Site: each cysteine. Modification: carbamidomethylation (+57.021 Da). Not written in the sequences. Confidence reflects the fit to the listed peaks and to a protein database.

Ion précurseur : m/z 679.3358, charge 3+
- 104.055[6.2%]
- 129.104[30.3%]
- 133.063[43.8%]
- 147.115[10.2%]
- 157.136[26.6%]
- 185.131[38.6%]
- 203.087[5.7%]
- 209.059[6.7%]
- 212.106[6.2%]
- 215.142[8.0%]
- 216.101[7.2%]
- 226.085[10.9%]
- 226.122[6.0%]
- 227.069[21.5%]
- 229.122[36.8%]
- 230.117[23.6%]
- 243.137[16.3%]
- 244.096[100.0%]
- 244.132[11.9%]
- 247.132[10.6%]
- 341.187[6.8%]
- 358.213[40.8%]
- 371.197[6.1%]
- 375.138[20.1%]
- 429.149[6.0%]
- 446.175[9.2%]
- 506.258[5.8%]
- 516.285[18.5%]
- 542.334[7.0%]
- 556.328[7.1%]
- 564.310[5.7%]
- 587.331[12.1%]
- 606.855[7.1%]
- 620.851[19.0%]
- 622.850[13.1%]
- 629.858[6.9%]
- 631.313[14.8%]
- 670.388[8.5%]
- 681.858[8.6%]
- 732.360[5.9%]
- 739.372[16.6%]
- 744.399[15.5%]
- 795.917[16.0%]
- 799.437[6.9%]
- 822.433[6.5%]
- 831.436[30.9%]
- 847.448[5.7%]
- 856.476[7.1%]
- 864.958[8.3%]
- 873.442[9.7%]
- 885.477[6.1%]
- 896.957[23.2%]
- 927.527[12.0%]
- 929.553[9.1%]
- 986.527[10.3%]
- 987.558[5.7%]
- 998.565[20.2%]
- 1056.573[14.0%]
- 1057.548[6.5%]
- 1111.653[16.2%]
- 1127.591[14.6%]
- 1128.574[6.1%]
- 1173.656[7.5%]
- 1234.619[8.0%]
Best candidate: DQMAIDKTM[+15.9949]IELDGTPNK [0.99]
Mods: oxidation on M9
Elemental formula: C84H142N22O32S2
Calculated mass: 2034.9602 Da
Backbone bonds with an ion: 13 of 17
Measured neutral mass: 2034.986 Da
Peak annotations: 147.12 (y1), 358.21 (y3), 516.29 (y5), 631.31 (y6), 744.40 (y7), 873.44 (y8), 986.53 (y9), 1234.62 (y11), 681.86 (y12++), 739.37 (y13++), 795.92 (y14++), 831.44 (y15++), 896.96 (y16++), 244.10 (b2), 375.14 (b3), 446.18 (b4), 129.10 (y1-H2O), 244.13 (y2-NH3), 341.19 (y3-NH3), 799.44 (y15-CH4SO++), 822.43 (y15-H2O++), 864.96 (y16-CH4SO++), 226.09 (b2-H2O), 227.07 (b2-NH3), 429.15 (b4-NH3), 216.10 (a2), 203.09 (int. MA), 212.11 (int. PN), 215.14 (int. IE-CO), 229.12 (int. ID), 243.14 (int. IE), 104.06 (immonium M)
Looks chimeric with: IAADKEKELLEV, charge 2, m/z 679.39; its peaks: 185.13 (b2), 247.13 (y2), 371.20 (b4), 885.48 (b8), 998.57 (b9), 1111.65 (b10), 1173.66 (y10)

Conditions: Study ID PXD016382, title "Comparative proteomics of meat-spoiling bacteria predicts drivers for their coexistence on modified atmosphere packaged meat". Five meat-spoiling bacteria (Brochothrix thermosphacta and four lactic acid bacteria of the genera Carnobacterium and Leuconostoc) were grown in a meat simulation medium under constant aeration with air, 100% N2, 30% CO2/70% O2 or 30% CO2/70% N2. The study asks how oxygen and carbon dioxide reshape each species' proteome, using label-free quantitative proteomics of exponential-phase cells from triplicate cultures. The digestion used trypsin. Acquisition: HCD on Q Exactive HF-X.